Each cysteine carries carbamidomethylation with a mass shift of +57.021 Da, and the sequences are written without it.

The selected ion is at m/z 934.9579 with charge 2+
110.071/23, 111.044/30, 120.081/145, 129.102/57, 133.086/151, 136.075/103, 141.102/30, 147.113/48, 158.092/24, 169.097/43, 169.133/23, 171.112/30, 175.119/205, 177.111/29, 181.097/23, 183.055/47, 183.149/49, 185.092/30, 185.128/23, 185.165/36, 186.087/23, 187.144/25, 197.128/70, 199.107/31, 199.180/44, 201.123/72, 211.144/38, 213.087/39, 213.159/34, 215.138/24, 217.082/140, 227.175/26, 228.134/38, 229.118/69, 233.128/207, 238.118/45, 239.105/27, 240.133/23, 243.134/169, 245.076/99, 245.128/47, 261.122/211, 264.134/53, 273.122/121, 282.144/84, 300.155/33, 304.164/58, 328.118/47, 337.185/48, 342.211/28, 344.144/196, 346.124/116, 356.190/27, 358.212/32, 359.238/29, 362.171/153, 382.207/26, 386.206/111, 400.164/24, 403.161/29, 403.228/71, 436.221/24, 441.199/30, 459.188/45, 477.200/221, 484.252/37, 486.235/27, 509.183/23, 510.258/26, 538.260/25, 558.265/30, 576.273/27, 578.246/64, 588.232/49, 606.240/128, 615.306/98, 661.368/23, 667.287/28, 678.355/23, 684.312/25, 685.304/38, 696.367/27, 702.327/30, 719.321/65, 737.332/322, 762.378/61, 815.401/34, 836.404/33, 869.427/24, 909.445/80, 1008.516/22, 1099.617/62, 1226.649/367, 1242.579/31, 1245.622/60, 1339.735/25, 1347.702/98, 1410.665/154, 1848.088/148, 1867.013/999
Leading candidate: LSMGAAGNLAFVPYTDEL - 0.90
Modifications: none
Explained intensity: 15%
Observed mass: 1867.901 Da
Fragment matches:
120.081	Imm-F
136.075	Imm-Y
201.123	b2
243.134	y2-H2O
304.164	a3
684.312	b8-H2O
685.304	b8-NH3
702.327	b8
719.321	y6-H2O
737.332	y6
815.401	b9
836.404	y7
869.427	b10-NH3

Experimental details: The study's record names Spodoptera frugiperda and Trichoplusia ni. Recorded for this sample: strain: Sf21; material: cells; extract: tryptic peptides, high pH reversed-phase prefractionated; method: MaxQuant Andromeda peak list, HCD FTMS. The proteins were cleaved with trypsin. Where isotope peaks gave a fragment's charge, it was converted to its singly charged m/z.